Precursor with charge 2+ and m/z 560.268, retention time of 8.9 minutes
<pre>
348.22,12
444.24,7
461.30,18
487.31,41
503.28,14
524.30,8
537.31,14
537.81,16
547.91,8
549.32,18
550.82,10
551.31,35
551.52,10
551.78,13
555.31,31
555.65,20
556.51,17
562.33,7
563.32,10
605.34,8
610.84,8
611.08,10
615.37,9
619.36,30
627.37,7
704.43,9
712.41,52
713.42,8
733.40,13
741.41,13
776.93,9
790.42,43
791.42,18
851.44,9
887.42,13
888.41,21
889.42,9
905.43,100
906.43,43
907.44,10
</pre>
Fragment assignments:
m/z 348.22: y3 +SKN
m/z 461.30: y4 +I
m/z 562.33: y5 +T
m/z 619.36: y6 +G
m/z 733.40: y7 +N
m/z 790.42: y8 +G
m/z 905.43: y9 +D
m/z 887.42: y9-H2O
m/z 888.41: y9-NH3
m/z 551.31: precursor-H2O++
m/z 791.42: y8 13C
m/z 889.42: y9-NH3 13C
m/z 906.43: y9 13C
Call: DVDGNGTISKN (very strong)
Chemical formula: C44H74N14O20; Calculated monoisotopic mass: 1118.5204 Da; Share of listed intensity explained: 48%; Protein's organism: Homo sapiens; Termini: one end was not made by the enzyme; Order taken from the database: D1-V2, S9-N11

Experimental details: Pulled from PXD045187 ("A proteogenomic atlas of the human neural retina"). The sample is from Homo sapiens. The proteins underwent chymotrypsin digestion. The data come from timsTOF Pro 2. The fragment scans are low resolution (about ±0.5 m/z).